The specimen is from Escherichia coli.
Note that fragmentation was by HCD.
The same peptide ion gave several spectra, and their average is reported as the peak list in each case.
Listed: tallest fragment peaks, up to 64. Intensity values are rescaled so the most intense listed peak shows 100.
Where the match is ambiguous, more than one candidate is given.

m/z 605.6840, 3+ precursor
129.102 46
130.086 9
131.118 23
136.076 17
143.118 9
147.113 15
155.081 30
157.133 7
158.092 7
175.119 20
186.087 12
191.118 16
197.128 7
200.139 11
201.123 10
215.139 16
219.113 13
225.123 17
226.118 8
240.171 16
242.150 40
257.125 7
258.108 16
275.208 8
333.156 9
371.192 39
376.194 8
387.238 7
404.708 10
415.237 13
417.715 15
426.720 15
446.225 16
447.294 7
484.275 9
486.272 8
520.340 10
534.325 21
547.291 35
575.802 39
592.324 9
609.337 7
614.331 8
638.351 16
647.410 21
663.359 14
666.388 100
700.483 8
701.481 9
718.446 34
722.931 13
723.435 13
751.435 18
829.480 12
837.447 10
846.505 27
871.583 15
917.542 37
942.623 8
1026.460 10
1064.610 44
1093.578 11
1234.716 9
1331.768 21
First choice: IQELPGIFAQALSTAKK, 0.99
Modified residues: none
Calculated mass: 1814.0302 Da
Cleavages seen: 14 of 16
Taxon: Escherichia coli
Stretches of unproven order: I1-Q2, T14-A15
Annotation: y(1)-18 (129.102); y(1)-17 (130.086); y(1) (147.113); internal PG (155.081); internal FA-28 (191.118); internal AK (200.139); internal LS (201.123); internal FA (219.113); b(2)-17 (225.123); b(2) (242.150); internal QE (258.108); y(2) (275.208); b(3) (371.192); internal PGIF (415.237); y(4) (447.294); b(4) (484.275); internal PGIFA (486.272); y(5) (534.325); internal PGIFAQ (614.331); b(6) (638.351); y(6) (647.410); y(13)^2 (666.388); y(7) (718.446); y(14)^2 (722.931); a(7) (723.435); b(7) (751.435); y(8)-17 (829.480); y(8) (846.505); y(9) (917.542); y(10) (1064.610); y(12) (1234.716); y(13) (1331.768)